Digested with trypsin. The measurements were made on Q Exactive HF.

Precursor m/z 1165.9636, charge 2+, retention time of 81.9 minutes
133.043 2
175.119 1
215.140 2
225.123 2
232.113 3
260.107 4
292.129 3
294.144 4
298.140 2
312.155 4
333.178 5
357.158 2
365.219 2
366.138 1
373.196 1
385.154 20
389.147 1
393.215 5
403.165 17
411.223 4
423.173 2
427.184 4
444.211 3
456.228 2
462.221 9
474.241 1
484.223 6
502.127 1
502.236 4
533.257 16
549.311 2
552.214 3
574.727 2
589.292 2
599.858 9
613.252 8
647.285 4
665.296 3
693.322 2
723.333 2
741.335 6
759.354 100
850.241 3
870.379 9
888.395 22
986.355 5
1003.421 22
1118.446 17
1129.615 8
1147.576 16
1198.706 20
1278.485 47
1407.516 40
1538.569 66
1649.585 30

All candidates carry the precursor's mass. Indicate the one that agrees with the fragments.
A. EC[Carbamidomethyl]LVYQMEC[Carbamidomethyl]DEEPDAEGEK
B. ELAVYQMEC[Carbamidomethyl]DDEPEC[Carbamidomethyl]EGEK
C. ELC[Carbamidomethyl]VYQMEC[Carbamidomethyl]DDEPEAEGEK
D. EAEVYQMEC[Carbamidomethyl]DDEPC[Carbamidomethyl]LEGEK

Answer: C
b and y ions that find a matching peak: 11 for A, 2 for B, 13 for C and 2 for D.

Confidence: 99%
Peak labels:
| m/z | ion |
|---|---|
| 759.354 | y(7) |
| 1538.569 | y(13) |
| 1278.485 | y(11) |
| 1407.516 | y(12) |
| 1649.585 | y(14)-NH3 |
| 888.395 | y(8) |
| 1003.421 | y(9) |
| 385.154 | b(3)-H2O |
| 403.165 | b(3) |
| 1118.446 | y(10) |
| 533.257 | y(5) |
| 462.221 | y(4) |
| 870.379 | y(8)-H2O |
| 484.223 | b(4)-H2O |
| 741.335 | y(7)-H2O |
| 333.178 | y(3) |
| 502.236 | b(4) |
| 647.285 | b(5)-H2O |
| 427.184 | EPEA internal |
| 260.107 | C[Carbamidomethyl]V internal |
| 665.296 | b(5) |
| 552.214 | YQME internal |
| 232.113 | C[Carbamidomethyl]V-CO internal |
| 444.211 | y(4)-H2O |
| 292.129 | YQ internal |
| 423.173 | C[Carbamidomethyl]VY internal |
| 133.043 | imm. C(cam) |
| 215.140 | a(2) |
| 298.140 | PEA internal |
| 225.123 | b(2)-H2O |
| 474.241 | a(4) |
| 389.147 | QME internal |